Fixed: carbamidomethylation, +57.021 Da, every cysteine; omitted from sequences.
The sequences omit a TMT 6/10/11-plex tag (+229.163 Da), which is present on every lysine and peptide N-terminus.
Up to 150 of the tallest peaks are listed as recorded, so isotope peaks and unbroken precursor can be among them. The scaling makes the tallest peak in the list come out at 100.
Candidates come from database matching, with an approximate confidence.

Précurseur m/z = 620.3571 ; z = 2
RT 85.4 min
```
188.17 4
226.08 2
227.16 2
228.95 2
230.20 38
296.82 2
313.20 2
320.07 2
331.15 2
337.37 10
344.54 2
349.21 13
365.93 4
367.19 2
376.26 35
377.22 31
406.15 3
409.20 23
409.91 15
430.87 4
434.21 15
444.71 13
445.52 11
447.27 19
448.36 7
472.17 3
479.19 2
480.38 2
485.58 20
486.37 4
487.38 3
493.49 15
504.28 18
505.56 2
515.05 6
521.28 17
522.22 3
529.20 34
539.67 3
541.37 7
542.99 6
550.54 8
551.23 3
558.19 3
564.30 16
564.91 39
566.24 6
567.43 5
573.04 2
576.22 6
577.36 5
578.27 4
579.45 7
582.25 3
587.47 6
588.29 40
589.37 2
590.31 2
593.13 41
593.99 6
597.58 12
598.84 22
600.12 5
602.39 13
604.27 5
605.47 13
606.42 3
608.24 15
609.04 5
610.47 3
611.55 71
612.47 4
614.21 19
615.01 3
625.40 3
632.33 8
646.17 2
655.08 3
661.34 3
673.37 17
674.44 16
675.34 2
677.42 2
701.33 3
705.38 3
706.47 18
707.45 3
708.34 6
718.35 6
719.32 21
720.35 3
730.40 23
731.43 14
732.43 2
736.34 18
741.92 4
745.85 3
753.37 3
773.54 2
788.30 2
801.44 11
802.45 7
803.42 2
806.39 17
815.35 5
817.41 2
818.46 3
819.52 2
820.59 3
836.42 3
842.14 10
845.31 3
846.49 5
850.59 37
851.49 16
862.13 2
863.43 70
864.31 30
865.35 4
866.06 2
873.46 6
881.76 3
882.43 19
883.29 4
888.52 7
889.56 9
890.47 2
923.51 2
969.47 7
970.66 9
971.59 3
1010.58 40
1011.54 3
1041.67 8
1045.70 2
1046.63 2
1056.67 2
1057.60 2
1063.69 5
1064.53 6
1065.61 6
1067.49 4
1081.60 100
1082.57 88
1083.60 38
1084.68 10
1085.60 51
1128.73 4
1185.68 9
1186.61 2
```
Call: FGSSQQK
Est. probability: 99%
Next best: none close
Chemical formula: C49[13C]8H92N12[15N]2O16
Theoretical neutral mass: 1238.7025 Da
Precursor mass error: -2.3 ppm
Explained intensity: 20%
Cleavages seen: 6 of 6
Precursor neutral mass: 1238.700 Da
Residues the ladder does not order: none
Matched peaks:
349.21 a1+
376.26 y1+
406.15 a2+
434.21 b2+
504.28 y2+
521.28 b3+
522.22 b3+ iso1
590.31 b4-H2O+
608.24 b4+
611.55 p-H2O++
632.33 y3+
701.33 y4-H2O+
718.35 b5-H2O+
719.32 y4+ or b5-NH3+
736.34 b5+
806.39 y5+
863.43 y6+

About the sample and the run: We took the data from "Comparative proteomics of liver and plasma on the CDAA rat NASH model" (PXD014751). The sample is from Rattus norvegicus. Protein digestion was performed with trypsin. The mass spectrometer used was Orbitrap Fusion Lumos, with CID as the fragmentation method. Low-resolution MS/MS; allow 0.5 m/z on fragment masses.